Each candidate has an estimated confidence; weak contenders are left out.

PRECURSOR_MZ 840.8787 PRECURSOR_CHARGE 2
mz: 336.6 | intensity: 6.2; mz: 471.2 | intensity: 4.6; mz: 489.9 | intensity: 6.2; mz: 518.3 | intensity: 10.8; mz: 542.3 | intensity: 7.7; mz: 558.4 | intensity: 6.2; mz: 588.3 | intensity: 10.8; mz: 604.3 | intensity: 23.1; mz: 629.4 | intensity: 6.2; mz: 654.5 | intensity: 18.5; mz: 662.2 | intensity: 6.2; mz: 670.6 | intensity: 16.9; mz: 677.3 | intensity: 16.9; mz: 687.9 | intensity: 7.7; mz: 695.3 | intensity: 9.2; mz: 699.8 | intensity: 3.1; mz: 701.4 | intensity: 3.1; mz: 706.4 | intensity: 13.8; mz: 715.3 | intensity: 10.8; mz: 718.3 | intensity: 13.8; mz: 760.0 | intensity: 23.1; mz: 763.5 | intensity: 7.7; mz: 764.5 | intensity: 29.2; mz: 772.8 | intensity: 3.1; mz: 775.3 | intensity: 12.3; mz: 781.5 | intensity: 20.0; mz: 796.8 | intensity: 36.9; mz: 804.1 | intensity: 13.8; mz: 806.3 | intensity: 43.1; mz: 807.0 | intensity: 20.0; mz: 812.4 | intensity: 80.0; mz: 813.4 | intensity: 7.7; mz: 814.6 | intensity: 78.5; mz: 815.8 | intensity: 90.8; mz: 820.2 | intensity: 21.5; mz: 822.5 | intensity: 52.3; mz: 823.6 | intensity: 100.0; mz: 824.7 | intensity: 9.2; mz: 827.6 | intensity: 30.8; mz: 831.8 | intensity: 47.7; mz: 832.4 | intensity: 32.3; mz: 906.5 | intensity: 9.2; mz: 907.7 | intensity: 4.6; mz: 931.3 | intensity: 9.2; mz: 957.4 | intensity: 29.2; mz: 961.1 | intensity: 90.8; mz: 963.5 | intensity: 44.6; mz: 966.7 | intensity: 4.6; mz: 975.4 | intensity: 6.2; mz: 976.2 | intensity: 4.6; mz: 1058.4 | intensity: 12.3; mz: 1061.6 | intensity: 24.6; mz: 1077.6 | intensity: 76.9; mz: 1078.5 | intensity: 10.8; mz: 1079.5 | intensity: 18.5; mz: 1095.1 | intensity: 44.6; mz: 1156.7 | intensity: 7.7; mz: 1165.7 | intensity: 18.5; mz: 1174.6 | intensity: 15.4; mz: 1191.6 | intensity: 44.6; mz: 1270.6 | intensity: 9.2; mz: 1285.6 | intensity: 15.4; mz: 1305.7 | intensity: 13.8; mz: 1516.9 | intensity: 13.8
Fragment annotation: 706.4 y6 | 906.5 y8 | 963.5 y9 | 1077.6 y10 | 604.3 b5 | 718.3 b6 | 775.3 b7 | 975.4 b9 | 1191.6 b11 | 1305.7 b12 | 588.3 y5-NH3 | 699.8 y13-H2O^2+ | 701.4 b6-NH3 | 957.4 b9-H2O | 1058.4 b10-H2O | 1174.6 b11-NH3 | 831.8 parent-H2O^2+ | 907.7 y8 13C | 976.2 b9 13C | 1078.5 y10 13C
Ranking:
- YTDHSNGTVTDNQTK (very likely)
Monoisotopic mass: 1679.7387 Da
Mass error: +2.5 ppm
Bond coverage: 6 of 14
Observed mass: 1679.743 Da

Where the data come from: Species in the dataset: Bathymodiolus thermophilus and Bathymodiolus azoricus. Sample conditions: material: gill tissue. Enzyme used for proteolysis: trypsin. Fragments were measured at unit resolution, so match them within 0.5 m/z.